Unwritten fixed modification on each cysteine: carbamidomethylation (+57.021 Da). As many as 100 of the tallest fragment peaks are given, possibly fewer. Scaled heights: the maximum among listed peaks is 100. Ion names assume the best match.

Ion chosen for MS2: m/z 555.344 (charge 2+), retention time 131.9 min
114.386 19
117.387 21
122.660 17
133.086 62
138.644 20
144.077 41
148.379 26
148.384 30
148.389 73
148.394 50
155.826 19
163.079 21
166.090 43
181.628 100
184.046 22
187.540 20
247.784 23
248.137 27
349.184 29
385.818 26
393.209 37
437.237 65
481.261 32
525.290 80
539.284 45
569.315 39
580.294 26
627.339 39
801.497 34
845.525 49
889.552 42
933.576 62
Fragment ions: b4 (481.261)
ID: HQKSLIQKK, low

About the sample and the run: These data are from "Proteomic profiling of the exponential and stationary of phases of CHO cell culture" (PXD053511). Source species: Cricetulus griseus. The proteins had been digested by trypsin. Fragment spectra were generated by HCD and measured on Orbitrap Eclipse.